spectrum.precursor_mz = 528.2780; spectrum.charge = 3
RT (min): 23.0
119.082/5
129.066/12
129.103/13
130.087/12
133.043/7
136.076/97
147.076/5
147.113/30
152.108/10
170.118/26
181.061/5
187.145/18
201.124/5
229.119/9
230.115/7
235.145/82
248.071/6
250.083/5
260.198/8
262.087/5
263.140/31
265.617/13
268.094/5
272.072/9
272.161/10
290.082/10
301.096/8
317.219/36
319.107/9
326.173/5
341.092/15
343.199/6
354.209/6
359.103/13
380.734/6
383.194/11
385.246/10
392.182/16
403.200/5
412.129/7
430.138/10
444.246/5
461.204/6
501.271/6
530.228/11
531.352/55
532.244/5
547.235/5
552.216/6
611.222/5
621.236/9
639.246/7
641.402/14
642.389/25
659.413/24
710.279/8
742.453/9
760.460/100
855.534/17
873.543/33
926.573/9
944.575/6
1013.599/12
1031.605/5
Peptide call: YVEC[Carbamidomethyl]SALTQK[hydroxyisobutyryl]GLK
P(correct): 90%
Modified residues: carbamidomethylation on C4 and hydroxyisobutyrylation on K10
Monoisotopic mass: 1581.8072 Da
Explained intensity: 78%
Cleavages seen: 11 of 12
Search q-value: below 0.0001
Observed mass: 1581.812 Da
Annotated peaks: 147.11 [y1] | 260.20 [y2] | 317.22 [y3] | 531.35 [y4] | 659.41 [y5] | 760.46 [y6] | 380.73 [y6++] | 873.54 [y7] | 944.58 [y8] | 1031.61 [y9] | 263.14 [b2] | 392.18 [b3] | 552.22 [b4] | 639.25 [b5] | 710.28 [b6] | 129.10 [y1-H2O] | 130.09 [y1-NH3] | 642.39 [y5-NH3] | 742.45 [y6-H2O] | 855.53 [y7-H2O] | 926.57 [y8-H2O] | 1013.60 [y9-H2O] | 621.24 [b5-H2O] | 235.15 [a2] | 201.12 [int. VE-CO] | 229.12 [int. VE] | 230.12 [int. TQ] | 248.07 [int. C[Carbamidomethyl]S] | 262.09 [int. EC[Carbamidomethyl]-CO] | 272.07 [int. EC[Carbamidomethyl]-H2O] | 272.16 [int. K[hydroxyisobutyryl]G] | 290.08 [int. EC[Carbamidomethyl]] | 301.10 [int. C[Carbamidomethyl]SA-H2O] | 319.11 [int. C[Carbamidomethyl]SA] | 343.20 [int. QK[hydroxyisobutyryl]] | 385.25 [int. K[hydroxyisobutyryl]GL] | 444.25 [int. TQK[hydroxyisobutyryl]] | 501.27 [int. TQK[hydroxyisobutyryl]G] | 133.04 [immonium C(cam)] | 136.08 [immonium Y]

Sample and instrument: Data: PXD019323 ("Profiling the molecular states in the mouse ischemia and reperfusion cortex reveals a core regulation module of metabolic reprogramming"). Organism: Mus musculus. The protease used was trypsin. Instrument: Q Exactive Plus; fragmentation: HCD.